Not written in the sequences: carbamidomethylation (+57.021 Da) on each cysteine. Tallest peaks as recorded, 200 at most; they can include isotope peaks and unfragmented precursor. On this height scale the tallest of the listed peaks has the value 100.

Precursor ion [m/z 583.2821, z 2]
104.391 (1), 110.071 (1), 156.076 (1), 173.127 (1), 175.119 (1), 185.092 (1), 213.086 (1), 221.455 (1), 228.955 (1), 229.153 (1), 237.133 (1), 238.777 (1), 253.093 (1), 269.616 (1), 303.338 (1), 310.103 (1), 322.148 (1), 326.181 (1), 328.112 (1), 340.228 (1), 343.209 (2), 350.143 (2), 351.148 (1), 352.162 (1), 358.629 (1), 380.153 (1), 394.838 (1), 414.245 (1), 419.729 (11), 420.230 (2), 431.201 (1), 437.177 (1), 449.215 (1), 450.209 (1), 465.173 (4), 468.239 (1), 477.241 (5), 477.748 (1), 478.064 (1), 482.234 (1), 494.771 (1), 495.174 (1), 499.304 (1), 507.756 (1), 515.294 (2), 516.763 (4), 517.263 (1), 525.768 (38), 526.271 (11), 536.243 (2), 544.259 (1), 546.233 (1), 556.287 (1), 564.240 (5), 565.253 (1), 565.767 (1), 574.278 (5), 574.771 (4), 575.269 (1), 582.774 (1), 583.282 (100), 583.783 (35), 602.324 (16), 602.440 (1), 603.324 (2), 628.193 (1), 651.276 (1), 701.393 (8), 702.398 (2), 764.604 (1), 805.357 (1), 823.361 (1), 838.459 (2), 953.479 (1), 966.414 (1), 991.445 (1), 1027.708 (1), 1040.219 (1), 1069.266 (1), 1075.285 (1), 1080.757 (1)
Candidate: DPDHVSTAPAR (very strong)
Modifications: none
Calculated monoisotopic mass: 1164.5523 Da
Explained intensity: 94%
Bond coverage: 9 of 10
Residues whose order the peaks leave open: P9-A10
Peaks accounted for:
| m/z | ion |
|---|---|
| 110.071 | imm. H |
| 175.119 | y1 |
| 185.092 | a2 |
| 213.086 | b2 |
| 237.133 | int. HV |
| 253.093 | int. DH |
| 310.103 | b3-H2O |
| 326.181 | y3-NH3 |
| 328.112 | b3 |
| 343.209 | y3 |
| 350.143 | int. PDH |
| 351.148 | int. PDH 13C |
| 352.162 | int. DHV |
| 414.245 | y4 |
| 419.729 | y8²⁺ |
| 420.230 | y8²⁺ 13C |
| 437.177 | a4 |
| 449.215 | int. PDHV |
| 465.173 | b4 |
| 468.239 | y9-H2O²⁺ |
| 477.241 | y9²⁺ |
| 515.294 | y5 |
| 516.763 | y10-H2O²⁺ |
| 517.263 | y10-H2O²⁺ 13C |
| 525.768 | y10²⁺ |
| 526.271 | y10²⁺ 13C |
| 536.243 | a5 |
| 546.233 | b5-H2O |
| 564.240 | b5 |
| 574.278 | precursor-H2O²⁺ |
| 574.771 | precursor-NH3²⁺ |
| 575.269 | precursor-NH3²⁺ 13C |
| 583.282 | precursor²⁺ |
| 583.783 | precursor²⁺ 13C |
| 602.324 | y6 |
| 603.324 | y6 13C |
| 651.276 | b6 |
| 701.393 | y7 |
| 702.398 | y7 13C |
| 823.361 | b8 |
| 838.459 | y8 |
| 953.479 | y9 |
| 991.445 | b10 |

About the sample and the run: Conditions of this sample: run type: standard. Peptides were fragmented with HCD. Material: synthetic peptides.